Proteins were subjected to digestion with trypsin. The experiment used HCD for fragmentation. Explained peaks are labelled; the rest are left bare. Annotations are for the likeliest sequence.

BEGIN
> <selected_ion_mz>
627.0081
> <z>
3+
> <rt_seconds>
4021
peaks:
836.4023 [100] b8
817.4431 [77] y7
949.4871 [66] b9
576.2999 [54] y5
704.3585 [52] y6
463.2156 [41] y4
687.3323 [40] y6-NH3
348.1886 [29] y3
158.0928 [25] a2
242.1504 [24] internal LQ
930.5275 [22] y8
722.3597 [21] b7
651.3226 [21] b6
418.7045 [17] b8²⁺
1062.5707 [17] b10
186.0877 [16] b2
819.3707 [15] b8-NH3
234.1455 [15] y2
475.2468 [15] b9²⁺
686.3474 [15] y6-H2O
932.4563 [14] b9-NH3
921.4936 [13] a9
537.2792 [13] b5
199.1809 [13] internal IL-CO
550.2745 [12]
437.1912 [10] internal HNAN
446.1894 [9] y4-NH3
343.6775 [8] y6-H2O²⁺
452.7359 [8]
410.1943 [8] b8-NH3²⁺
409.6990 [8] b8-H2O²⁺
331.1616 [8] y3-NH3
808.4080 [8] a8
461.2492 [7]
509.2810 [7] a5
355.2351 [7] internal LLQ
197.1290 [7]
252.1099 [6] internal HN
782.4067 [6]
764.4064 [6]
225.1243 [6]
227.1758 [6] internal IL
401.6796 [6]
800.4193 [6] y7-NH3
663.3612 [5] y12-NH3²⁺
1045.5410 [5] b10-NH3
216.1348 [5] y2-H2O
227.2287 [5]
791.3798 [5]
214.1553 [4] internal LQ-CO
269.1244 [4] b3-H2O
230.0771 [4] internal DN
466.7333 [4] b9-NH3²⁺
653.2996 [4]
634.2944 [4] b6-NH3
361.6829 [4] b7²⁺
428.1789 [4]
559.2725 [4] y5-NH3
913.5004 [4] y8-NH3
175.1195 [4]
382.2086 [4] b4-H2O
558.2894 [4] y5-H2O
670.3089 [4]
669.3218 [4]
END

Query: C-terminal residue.
Lysine, i.e. K.

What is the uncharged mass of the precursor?
It comes to 1878.002 Da, via (m/z − 1.00728) × 3.

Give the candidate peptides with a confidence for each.
1. NATIHNANILLQIDNSK, firm, 99%

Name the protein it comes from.
Keratin 94 (krt94, Q05AL9), residues 159 to 175.

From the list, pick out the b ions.
b2, b5, b6, b7, b8, b9 and b10.